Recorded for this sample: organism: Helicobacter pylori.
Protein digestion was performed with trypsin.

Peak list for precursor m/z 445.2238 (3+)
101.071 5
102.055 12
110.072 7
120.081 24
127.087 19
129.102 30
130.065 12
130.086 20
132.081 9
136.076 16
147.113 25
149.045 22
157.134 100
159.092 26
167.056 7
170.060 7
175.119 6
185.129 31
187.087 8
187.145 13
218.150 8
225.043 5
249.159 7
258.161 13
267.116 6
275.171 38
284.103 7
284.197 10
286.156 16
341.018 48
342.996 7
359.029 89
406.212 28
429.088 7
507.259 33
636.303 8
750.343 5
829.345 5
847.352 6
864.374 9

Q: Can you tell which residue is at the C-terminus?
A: Lysine, K.

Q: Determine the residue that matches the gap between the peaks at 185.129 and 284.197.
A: The residue matching the gap of 99.068 is valine (V), residue mass 99.068.

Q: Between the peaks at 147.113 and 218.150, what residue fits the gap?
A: Peak-to-peak difference 71.037; matches alanine (A), residue mass 71.037.

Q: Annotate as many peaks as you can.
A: {"102.055": "imm(E)", "129.102": "y1-H2O", "130.086": "y1-NH3", "147.113": "y1", "157.134": "a2", "159.092": "imm(W)", "185.129": "b2", "218.150": "y2", "258.161": "internal-VW-CO", "275.171": "y3", "284.197": "b3", "286.156": "internal-VW", "406.212": "y4", "507.259": "y5", "636.303": "y6", "750.343": "y7"}

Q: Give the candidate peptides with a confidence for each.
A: AIVWNNETMGAK
ID confidence: 99%